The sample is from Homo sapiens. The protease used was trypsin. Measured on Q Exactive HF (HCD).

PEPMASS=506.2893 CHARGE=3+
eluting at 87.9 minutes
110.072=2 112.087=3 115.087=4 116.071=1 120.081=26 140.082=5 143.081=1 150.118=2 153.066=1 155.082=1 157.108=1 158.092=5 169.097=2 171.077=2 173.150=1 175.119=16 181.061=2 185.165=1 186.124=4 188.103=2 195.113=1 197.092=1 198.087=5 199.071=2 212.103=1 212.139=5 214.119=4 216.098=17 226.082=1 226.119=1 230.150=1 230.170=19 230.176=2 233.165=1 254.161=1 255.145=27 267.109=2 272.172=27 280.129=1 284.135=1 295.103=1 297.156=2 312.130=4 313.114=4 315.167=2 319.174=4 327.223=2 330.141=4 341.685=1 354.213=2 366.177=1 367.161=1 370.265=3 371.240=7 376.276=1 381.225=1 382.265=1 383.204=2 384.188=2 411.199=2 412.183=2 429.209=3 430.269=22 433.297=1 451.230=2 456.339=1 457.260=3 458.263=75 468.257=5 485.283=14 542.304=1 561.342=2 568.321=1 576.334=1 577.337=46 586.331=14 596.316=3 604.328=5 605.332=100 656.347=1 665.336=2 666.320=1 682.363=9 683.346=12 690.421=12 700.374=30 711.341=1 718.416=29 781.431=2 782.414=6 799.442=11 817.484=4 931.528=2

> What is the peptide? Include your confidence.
{"[TMT6plex]-PMFIVNTNVPR": "very strong"}

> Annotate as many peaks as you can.
* 112.087 = immonium R-NH3
* 120.081 = immonium F
* 157.108 = y1-H2O
* 158.092 = y1-NH3
* 175.119 = y1
* 186.124 = y3^2
* 188.103 = internal-NT-CO
* 198.087 = internal-NT-H2O
* 214.119 = internal-VN
* 216.098 = internal-NT
* 230.170 = cleaved tag
* 254.161 = y2-H2O
* 255.145 = y2-NH3
* 272.172 = y2
* 297.156 = internal-VNT-H2O
* 312.130 = internal-NTN-H2O
* 315.167 = internal-VNT
* 327.223 = b1
* 330.141 = internal-NTN
* 341.685 = y6-H2O^2
* 354.213 = y3-NH3
* 371.240 = y3
* 429.209 = internal-VNTN
* 430.269 = a2
* 458.263 = b2
* 468.257 = y4-NH3
* 485.283 = y4
* 568.321 = y5-H2O
* 577.337 = a3
* 586.331 = y5
* 605.332 = b3
* 682.363 = y6-H2O
* 683.346 = y6-NH3
* 690.421 = a4
* 700.374 = y6
* 718.416 = b4
* 781.431 = y7-H2O
* 782.414 = y7-NH3
* 799.442 = y7
* 817.484 = b5
* 931.528 = b6

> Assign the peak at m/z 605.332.
m/z 605.332 is identified as b3, representing the first 3 residues (PMF), charge 1+.

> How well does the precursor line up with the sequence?
The theoretical m/z is 506.2884, which gives an error of +1.7 ppm.

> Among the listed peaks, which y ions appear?
y1, y2, y3, y4, y5, y6 and y7.